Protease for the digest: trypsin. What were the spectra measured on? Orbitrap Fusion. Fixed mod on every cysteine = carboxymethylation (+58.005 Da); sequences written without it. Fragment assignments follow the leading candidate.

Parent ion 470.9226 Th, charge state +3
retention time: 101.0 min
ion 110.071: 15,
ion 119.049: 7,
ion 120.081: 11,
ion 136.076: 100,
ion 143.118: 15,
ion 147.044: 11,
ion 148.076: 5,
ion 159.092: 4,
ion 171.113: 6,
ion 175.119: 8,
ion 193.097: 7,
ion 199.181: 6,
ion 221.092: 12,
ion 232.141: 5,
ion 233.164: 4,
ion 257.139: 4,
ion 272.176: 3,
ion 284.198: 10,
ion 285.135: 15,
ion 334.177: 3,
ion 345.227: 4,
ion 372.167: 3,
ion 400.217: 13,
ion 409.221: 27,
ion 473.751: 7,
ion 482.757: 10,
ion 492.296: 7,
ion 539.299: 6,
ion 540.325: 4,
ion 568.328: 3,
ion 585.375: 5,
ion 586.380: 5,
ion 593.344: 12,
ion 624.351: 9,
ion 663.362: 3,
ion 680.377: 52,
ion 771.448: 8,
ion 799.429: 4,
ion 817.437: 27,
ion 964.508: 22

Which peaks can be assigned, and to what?
136.08 immonium Y, 680.38 y(6), 817.44 y(7), 409.22 y(7)++, 964.51 y(8), 110.07 immonium H, 285.14 FH internal, 143.12 GL-CO internal, 400.22 y(7)-H2O++, 221.09 b(2), 593.34 y(5), 120.08 immonium F, 482.76 y(8)++, 284.20 GLI internal, 624.35 y(11)++, 175.12 y(1), 193.10 a(2), 473.75 y(8)-H2O++, 492.30 y(4), 171.11 GL internal, 539.30 y(9)++, 232.14 y(2), 257.14 FH-CO internal, 799.43 y(7)-H2O, 345.23 y(3), 372.17 FHS internal, 334.18 b(3)

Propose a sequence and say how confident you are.
YGLIFHSTFIGR [very high]

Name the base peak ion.
The peak at m/z 136.076 comes from immonium Y, that is, the immonium ion of tyrosine.

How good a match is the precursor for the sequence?
m/z (calc) = 470.9225; error = +0.3 ppm.

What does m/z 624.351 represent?
The m/z 624.351 peak is y(11)++, meaning the last 11 residues (GLIFHSTFIGR), charge 2+.

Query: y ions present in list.
y1, y2, y3, y4, y5, y6, y7, y8, y9 and y11.